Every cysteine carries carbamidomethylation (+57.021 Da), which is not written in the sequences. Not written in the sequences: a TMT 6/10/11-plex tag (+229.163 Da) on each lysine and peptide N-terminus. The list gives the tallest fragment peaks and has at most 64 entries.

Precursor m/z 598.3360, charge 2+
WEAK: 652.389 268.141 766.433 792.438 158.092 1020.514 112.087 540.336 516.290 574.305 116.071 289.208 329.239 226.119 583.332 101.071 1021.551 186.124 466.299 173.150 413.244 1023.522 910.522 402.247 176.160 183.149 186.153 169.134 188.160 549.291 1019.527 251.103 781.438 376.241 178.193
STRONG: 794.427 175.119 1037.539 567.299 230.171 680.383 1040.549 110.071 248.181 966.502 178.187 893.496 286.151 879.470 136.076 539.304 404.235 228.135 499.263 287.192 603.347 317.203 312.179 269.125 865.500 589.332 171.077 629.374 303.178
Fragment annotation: [(175.12, "y1"), (303.18, "y2"), (402.25, "y3"), (516.29, "y4"), (629.37, "y5"), (792.44, "y6"), (879.47, "y7"), (317.20, "b1"), (404.24, "b2"), (567.30, "b3"), (680.38, "b4"), (794.43, "b5"), (893.50, "b6"), (1021.55, "b7"), (158.09, "y1-NH3"), (286.15, "y2-NH3"), (499.26, "y4-NH3"), (549.29, "b3-H2O"), (289.21, "a1"), (376.24, "a2"), (539.30, "a3"), (652.39, "a4"), (766.43, "a5"), (865.50, "a6"), (589.33, "parent-H2O 2+"), (228.14, "int LN"), (251.10, "int SY"), (101.07, "Imm-Q"), (112.09, "Imm-R-NH3"), (136.08, "Imm-Y"), (230.17, "whole tag")]
Best match: SSYLNVQR
ID confidence: firm, 99%
Alternatives: n/a
PTMs: only the fixed ones; Monoisotopic mass: 1194.6560 Da; Bond coverage: 7 of 7; Organism: Homo sapiens; Peptide ends: one end was not made by the enzyme; Order not shown by the fragments: none

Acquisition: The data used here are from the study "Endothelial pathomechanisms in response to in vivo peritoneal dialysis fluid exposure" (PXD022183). The sample was prepared from Homo sapiens. Micro-dissected arteriolar rings lysed in urea/thiourea/CHAPS buffer, FASP tryptic digestion, TMT 10-plex labelling, pooled, high-pH reverse-phase offline fractionation, low-pH nano-LC-MS/MS with data-dependent top-15 HCD on Orbitrap. Digested with trypsin. Instrument = Q Exactive; fragmentation = HCD.